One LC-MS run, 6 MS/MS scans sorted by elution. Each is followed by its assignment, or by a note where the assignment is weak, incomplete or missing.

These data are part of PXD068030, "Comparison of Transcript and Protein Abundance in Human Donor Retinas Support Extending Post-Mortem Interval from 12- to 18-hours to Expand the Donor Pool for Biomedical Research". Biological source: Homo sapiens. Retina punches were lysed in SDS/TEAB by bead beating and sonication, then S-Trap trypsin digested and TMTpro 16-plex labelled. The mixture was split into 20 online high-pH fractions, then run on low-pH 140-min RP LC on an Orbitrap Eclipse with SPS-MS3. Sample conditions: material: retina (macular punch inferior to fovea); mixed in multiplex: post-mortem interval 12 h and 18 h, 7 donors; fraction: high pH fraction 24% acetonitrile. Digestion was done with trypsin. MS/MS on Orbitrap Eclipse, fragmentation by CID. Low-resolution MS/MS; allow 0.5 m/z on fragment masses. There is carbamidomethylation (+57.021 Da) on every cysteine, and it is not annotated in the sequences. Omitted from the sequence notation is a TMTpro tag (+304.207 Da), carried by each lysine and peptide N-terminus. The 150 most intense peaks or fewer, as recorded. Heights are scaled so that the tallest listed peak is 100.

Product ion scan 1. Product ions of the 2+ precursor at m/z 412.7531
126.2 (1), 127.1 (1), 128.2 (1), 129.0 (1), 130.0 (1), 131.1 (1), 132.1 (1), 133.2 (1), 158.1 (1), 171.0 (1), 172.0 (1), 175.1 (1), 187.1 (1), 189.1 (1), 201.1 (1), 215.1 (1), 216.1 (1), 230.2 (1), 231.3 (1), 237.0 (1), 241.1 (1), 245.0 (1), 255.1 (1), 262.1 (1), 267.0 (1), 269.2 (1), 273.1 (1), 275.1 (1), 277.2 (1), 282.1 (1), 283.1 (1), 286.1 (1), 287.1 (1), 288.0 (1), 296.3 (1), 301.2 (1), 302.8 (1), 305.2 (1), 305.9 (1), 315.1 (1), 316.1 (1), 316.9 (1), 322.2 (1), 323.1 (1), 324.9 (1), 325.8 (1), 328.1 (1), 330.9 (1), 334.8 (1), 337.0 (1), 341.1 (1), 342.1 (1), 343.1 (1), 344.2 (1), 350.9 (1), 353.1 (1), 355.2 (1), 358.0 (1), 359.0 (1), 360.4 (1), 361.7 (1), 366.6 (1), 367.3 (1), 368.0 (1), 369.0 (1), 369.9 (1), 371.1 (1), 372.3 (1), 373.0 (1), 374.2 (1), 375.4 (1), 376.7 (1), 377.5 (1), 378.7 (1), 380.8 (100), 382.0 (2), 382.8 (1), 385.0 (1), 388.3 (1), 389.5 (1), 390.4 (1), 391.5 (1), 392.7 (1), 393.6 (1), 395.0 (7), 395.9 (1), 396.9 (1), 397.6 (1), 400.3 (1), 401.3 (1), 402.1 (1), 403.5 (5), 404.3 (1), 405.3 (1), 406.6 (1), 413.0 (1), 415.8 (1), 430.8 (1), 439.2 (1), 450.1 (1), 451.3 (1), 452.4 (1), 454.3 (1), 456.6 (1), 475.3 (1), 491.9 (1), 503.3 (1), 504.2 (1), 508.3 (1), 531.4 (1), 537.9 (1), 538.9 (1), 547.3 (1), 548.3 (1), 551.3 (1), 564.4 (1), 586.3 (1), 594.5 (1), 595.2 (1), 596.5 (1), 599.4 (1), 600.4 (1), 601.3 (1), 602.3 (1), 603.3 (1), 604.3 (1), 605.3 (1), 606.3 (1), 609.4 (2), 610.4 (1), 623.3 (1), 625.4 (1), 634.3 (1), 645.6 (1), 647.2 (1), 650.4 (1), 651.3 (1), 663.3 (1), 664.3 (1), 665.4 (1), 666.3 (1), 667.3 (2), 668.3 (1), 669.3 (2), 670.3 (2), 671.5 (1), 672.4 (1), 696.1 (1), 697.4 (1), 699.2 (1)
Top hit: no confident match

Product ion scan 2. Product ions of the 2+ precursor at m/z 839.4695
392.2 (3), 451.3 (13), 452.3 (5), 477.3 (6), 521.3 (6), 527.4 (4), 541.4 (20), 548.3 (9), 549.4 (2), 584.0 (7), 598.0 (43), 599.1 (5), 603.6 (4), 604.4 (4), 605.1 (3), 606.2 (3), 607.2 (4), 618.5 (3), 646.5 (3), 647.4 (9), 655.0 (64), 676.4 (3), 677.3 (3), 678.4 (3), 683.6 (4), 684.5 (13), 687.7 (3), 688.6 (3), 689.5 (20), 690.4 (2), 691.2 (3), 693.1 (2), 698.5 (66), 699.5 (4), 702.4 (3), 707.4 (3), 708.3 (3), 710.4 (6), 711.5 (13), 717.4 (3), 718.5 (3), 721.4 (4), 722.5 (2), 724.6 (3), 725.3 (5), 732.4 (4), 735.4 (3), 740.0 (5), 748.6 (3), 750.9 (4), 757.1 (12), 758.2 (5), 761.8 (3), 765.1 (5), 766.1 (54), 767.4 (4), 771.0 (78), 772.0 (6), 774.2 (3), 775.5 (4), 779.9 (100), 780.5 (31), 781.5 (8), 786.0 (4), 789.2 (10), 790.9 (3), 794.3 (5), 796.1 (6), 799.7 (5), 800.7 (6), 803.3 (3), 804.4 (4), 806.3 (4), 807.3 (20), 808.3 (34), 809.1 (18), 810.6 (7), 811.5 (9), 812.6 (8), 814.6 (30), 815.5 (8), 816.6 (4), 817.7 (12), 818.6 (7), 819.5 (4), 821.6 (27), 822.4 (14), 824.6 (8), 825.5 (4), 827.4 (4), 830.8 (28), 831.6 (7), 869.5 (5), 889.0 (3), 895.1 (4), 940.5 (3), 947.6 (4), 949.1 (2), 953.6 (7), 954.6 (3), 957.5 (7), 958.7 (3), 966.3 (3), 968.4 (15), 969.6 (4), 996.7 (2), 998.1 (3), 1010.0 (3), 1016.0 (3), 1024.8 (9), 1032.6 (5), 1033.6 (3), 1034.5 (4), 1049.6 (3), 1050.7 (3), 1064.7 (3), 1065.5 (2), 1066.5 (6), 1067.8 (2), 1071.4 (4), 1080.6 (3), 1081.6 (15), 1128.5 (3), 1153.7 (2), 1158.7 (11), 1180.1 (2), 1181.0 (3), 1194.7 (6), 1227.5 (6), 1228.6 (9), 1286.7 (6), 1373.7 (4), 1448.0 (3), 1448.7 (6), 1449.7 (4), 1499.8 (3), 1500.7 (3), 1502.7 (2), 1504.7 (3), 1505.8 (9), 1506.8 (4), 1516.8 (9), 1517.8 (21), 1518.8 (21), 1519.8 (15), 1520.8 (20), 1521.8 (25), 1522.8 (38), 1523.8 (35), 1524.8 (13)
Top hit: unassigned

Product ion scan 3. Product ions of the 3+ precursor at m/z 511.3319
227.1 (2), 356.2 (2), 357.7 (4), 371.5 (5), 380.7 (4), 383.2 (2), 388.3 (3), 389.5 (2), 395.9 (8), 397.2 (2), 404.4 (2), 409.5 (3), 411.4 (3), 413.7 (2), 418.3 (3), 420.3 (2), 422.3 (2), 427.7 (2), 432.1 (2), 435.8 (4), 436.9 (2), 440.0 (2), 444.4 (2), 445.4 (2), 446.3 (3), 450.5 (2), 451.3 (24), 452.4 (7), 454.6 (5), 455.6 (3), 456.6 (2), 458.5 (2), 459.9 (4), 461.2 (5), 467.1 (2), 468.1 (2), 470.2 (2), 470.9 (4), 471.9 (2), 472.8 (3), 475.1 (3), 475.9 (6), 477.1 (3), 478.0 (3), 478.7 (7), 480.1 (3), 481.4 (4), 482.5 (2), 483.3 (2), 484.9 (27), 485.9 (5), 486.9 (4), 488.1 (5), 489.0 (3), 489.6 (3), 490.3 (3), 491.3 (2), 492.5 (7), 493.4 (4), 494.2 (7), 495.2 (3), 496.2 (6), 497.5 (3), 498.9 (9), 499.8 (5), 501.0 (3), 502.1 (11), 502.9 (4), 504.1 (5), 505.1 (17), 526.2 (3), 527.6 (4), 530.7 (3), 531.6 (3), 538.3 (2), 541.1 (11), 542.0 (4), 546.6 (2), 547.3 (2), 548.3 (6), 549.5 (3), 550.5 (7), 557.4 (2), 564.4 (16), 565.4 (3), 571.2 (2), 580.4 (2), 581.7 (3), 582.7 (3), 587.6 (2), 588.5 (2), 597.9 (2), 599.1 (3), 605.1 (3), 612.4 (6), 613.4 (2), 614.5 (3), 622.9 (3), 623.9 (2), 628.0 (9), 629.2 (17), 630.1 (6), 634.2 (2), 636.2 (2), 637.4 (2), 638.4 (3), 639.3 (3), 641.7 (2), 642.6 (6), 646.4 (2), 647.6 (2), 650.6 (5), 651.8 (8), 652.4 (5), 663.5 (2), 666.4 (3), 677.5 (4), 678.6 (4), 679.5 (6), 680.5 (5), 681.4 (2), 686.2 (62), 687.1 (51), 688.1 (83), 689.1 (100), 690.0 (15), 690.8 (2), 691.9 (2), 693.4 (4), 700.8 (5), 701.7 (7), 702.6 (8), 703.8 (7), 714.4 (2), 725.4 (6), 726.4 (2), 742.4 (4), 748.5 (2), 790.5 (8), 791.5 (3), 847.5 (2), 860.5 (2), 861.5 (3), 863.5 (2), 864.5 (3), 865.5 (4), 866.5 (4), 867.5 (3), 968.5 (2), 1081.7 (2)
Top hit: unidentified

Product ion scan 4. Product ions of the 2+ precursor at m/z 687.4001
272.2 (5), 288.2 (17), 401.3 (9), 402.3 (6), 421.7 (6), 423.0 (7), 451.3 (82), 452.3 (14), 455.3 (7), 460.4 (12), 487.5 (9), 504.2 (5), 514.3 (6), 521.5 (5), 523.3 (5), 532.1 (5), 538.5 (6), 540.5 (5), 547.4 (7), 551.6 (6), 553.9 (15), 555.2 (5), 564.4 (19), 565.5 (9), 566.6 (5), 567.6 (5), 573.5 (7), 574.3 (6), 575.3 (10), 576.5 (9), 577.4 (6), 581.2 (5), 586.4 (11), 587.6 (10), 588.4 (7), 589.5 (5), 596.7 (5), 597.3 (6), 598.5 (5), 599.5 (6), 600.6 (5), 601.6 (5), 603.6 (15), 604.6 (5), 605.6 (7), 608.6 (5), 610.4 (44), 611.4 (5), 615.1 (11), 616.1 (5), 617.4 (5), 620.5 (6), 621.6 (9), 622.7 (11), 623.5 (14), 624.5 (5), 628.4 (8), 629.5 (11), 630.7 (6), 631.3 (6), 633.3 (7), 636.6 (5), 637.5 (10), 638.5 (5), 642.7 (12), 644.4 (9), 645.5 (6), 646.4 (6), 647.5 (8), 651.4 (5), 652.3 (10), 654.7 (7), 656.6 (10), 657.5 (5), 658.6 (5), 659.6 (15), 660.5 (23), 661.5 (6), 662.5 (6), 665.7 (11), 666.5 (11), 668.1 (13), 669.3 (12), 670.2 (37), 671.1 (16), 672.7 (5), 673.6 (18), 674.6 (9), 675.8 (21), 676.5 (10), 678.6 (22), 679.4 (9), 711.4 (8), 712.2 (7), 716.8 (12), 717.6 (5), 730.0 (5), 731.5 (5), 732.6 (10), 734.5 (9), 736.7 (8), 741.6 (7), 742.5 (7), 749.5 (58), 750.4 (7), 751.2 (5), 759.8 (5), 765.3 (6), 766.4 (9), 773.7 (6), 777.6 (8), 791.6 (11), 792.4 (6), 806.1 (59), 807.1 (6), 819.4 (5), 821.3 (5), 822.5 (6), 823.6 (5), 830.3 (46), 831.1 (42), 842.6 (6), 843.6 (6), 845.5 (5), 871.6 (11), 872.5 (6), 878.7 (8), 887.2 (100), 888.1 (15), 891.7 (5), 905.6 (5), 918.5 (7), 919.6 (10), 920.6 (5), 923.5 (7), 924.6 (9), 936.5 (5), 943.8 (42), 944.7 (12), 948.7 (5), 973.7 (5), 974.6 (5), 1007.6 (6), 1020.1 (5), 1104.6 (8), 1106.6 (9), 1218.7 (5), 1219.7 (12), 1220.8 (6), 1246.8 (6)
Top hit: no reliable match

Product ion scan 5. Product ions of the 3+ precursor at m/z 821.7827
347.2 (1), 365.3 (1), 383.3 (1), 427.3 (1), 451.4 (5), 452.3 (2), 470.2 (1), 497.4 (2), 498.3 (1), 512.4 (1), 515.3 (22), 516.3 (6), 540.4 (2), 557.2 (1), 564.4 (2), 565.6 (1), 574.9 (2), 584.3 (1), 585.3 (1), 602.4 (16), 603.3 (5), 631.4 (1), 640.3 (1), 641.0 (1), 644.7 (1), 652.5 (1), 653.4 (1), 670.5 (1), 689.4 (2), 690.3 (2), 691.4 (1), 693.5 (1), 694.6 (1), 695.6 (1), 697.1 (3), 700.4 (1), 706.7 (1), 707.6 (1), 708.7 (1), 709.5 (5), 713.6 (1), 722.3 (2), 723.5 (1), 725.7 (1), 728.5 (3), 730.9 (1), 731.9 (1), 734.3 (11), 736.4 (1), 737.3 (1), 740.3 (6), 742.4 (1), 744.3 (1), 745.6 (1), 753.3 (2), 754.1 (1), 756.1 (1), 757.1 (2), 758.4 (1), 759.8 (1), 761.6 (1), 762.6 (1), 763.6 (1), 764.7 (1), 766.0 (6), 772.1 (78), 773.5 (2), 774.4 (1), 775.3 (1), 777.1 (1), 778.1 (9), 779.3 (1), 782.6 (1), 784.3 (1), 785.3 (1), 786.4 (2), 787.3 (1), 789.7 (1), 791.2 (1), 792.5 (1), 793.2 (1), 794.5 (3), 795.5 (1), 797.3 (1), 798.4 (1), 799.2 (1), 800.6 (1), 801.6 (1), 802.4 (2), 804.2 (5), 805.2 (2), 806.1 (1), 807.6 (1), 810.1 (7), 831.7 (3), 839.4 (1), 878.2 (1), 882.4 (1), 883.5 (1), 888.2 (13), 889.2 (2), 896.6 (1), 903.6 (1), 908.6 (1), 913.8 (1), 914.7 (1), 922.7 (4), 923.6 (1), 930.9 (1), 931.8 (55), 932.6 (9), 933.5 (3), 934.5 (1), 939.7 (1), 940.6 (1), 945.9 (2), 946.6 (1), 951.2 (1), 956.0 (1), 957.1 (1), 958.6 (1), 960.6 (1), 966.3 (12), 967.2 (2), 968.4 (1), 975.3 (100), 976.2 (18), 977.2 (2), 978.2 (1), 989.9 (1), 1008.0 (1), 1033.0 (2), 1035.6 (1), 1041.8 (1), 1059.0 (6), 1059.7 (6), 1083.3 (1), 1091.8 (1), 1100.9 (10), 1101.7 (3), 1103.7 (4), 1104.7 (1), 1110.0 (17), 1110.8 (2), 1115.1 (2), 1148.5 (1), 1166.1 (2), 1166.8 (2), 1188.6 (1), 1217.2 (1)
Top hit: unassigned

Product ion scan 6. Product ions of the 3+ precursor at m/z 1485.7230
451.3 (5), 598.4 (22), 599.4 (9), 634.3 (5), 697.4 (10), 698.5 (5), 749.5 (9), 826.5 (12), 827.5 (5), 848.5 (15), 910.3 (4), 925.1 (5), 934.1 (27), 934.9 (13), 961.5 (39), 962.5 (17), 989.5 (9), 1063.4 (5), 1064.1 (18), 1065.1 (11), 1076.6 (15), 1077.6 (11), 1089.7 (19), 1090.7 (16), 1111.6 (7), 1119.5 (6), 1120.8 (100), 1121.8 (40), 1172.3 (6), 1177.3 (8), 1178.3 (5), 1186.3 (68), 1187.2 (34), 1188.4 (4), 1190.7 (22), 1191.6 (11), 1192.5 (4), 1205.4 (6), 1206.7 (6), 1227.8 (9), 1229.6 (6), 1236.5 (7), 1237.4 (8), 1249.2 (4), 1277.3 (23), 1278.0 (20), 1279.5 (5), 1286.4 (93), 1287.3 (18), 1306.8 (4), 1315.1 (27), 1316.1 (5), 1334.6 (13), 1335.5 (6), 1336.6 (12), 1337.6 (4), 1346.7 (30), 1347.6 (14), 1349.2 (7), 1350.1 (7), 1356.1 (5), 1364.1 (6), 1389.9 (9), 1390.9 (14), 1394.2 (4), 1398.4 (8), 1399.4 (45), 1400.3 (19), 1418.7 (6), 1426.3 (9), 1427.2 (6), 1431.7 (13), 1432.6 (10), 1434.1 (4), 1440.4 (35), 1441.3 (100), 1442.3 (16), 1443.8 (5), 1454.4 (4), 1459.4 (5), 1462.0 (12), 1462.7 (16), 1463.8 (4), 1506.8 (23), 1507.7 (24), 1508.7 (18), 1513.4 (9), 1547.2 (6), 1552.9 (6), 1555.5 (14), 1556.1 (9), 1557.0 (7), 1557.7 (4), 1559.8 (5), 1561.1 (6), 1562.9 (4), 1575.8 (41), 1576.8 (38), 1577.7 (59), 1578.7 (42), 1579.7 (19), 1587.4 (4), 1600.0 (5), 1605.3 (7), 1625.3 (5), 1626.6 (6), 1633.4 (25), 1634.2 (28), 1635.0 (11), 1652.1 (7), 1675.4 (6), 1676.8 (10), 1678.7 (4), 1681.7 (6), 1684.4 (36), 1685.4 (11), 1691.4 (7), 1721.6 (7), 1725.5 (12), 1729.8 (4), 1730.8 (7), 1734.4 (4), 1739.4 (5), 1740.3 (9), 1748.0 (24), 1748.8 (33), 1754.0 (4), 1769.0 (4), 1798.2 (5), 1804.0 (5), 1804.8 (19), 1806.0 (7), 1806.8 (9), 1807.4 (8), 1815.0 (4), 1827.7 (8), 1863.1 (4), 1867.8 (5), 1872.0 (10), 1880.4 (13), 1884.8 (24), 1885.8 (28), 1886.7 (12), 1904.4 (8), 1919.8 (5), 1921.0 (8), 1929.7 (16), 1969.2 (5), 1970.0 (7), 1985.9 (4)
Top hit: no peptide assigned